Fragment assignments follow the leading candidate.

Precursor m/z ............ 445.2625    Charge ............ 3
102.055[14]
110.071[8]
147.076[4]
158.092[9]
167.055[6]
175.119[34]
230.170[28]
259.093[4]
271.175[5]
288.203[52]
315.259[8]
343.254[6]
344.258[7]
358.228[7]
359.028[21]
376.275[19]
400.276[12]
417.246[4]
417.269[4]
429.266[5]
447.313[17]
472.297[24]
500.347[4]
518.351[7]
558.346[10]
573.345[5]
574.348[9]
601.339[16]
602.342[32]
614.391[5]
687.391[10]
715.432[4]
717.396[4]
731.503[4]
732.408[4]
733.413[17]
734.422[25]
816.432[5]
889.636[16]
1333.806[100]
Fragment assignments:
376.275	y1
447.313	y2
518.351	y3
358.228	b1
558.346	b3
687.391	b4
816.432	b5
417.269	a2
102.055	imm. E
230.170	tag ion
Ranking: {"(+229.16)-QSLEEAAK(+229.16)": 0.90}
Chemical formula: C52[13C]8H102N12[15N]2O19; Precursor mass error: +0.1 ppm; Bond coverage: 6 of 7; From protein: Desmoplakin (DSP, P15924); Protein positions: 1311-1318; Measured neutral mass: 1332.766 Da; Order taken from the database: S2-L3

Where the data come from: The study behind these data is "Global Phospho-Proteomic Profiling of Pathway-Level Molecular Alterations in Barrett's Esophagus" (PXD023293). The sample was prepared from Homo sapiens. Recorded for this sample: material: esophageal biopsy; multiplexed: Barrett's esophagus, paired adjacent normal and non-Barrett's control biopsies. The enzyme used for digestion was trypsin. Instrument: Q Exactive HF-X. These are deconvoluted peaks, so an ion of higher charge, the precursor included, can appear at its 1+ m/z.